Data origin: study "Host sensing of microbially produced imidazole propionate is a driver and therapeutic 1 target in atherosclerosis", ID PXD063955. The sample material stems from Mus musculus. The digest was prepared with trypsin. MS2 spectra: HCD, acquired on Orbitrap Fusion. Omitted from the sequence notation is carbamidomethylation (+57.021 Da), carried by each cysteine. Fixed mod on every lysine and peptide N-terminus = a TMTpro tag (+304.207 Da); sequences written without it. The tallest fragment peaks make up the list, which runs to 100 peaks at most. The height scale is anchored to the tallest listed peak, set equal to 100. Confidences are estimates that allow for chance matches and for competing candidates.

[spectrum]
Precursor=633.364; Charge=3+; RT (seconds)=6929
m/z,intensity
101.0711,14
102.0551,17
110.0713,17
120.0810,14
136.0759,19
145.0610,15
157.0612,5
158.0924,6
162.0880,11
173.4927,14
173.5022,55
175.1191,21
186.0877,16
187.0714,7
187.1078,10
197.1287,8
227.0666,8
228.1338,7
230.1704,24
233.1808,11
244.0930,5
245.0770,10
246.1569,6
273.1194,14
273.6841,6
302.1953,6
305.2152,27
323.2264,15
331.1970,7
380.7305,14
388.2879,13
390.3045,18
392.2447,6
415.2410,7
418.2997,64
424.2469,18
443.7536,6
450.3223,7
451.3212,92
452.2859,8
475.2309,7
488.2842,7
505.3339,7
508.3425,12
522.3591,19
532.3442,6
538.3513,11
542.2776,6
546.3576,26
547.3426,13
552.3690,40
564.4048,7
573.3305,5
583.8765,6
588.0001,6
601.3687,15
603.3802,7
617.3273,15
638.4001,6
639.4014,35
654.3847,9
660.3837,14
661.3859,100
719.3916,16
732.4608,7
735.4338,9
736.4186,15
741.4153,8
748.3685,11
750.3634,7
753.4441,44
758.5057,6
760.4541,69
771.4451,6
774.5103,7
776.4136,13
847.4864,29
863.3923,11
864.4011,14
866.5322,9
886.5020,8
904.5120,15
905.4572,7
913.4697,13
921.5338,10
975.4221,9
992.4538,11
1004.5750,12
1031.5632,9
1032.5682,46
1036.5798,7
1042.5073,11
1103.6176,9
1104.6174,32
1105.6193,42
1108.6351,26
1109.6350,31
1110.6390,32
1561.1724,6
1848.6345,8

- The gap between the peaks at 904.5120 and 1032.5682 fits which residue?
  The gap is 128.0562, which matches glutamine (Q), residue mass 128.0586.

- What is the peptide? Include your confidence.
  LQDVSGQLNSTK
Confidence: 99%
Alternative assignments: none

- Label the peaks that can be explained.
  [(101.0711, "Imm-Q"), (273.1194, "int SGQ"), (305.2152, "tag ion"), (390.3045, "a1"), (418.2997, "b1"), (451.3212, "y1"), (546.3576, "b2"), (552.3690, "y2"), (639.4014, "y3"), (661.3859, "b3"), (732.4608, "a4"), (735.4338, "y4-18"), (736.4186, "y4-17"), (753.4441, "y4"), (760.4541, "b4"), (847.4864, "b5"), (866.5322, "y5"), (886.5020, "b6-18"), (904.5120, "b6"), (1004.5750, "a7"), (1032.5682, "b7")]

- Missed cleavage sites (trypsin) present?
  No missed sites.

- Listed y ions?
  y1, y2, y3, y4 and y5.

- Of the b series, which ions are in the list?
  b1, b2, b3, b4, b5, b6 and b7.

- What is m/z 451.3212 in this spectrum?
  m/z: 451.3212 | Ion: y1 | Description: the last residue (K), charge 1+